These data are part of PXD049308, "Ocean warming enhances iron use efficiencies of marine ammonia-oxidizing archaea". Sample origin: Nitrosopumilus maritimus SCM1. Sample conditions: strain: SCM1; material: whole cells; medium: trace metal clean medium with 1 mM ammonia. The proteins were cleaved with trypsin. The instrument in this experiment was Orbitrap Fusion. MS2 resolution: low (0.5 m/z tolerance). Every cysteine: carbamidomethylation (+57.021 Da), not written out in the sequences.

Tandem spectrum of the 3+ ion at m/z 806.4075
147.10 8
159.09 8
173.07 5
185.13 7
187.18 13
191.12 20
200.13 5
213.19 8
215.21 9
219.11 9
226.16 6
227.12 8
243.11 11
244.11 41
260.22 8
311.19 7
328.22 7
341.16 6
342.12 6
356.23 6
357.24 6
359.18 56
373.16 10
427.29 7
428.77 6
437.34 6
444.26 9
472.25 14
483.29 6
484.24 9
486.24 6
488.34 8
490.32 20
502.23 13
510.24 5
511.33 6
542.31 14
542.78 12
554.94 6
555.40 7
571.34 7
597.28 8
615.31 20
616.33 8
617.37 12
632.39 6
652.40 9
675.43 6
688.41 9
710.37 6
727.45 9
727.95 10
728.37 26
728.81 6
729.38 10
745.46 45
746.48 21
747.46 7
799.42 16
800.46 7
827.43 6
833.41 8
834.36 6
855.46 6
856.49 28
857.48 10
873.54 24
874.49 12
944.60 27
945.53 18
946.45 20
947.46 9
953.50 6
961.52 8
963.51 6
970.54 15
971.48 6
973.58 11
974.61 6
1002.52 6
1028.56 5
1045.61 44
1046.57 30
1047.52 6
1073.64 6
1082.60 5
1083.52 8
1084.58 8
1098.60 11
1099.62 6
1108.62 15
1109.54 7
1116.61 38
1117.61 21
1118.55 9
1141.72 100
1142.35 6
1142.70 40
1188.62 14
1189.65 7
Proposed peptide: AFPDCELIAGNIATAQGAEDLIK (99%)
Modified residues: only the fixed ones; Mass error: +2.6 ppm; Bonds covered: 15 of 22; Protein's organism: Nitrosopumilus maritimus; Order taken from the database: A1-F2, P3-L7, A9-N11
Fragment annotation:
ion	m/z
y1	147.10
y3^2	187.18
a2	191.12
b2	219.11
y2	260.22
y8^2	437.34
y4	488.34
y12^2	615.31
y5	617.37
y6	688.41
y7-18 or y15-18^2	727.45
y7	745.46
y7 isotope	746.48
b7	833.41
y8-17 or b17-18^2	856.49
y8	873.54
y8 isotope	874.49
y9	944.60
y9 isotope	945.53
b8	946.45
b8 isotope	947.46
y10-17	1028.56
y10	1045.61
y11-18	1098.60
y11	1116.61
y11 isotope	1117.61
b11	1188.62
b11 isotope	1189.65